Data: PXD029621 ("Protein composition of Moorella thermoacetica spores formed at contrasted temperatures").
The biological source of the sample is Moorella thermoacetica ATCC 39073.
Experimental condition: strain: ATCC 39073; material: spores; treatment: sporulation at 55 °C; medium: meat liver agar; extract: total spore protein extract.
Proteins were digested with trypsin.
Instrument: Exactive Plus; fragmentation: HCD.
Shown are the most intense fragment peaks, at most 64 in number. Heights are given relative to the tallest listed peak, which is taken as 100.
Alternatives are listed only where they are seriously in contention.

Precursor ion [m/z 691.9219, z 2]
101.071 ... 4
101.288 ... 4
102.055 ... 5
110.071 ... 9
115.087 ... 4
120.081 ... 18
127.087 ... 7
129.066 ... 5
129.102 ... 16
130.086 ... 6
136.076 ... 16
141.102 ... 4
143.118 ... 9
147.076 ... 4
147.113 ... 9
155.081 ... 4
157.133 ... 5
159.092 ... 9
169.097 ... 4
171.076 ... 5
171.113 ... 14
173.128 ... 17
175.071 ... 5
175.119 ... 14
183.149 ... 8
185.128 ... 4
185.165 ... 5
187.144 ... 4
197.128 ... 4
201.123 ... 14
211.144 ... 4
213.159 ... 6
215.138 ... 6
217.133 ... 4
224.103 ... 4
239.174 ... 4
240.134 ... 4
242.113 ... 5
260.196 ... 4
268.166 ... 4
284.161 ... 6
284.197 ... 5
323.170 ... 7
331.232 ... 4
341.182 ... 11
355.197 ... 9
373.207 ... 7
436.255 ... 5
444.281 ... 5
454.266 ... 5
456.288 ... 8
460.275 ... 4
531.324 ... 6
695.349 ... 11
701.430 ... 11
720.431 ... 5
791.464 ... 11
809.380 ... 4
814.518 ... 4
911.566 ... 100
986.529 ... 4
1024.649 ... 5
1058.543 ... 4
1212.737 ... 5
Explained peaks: 175.12 is y1, 531.32 is y5, 701.43 is y7, 814.52 is y8, 911.57 is y9, 456.29 is y9++, 1024.65 is y10, 1212.74 is y12, 171.11 is b2, 240.13 is b3-H2O, 341.18 is b4-H2O, 454.27 is b5-H2O, 143.12 is a2, 268.17 is internal PIG, 284.20 is internal IGI, 373.21 is internal ASTL
Candidates:
1) VASTLPIGILVSGR (almost certain)
Elemental formula: C62H111N17O18
Monoisotopic mass: 1381.8293 Da
Precursor error: -0.0 ppm
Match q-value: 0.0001
Neutral mass: 1381.829 Da
Residues whose order the peaks leave open: V1-A2, S3-T4, G8-I9, L10-G13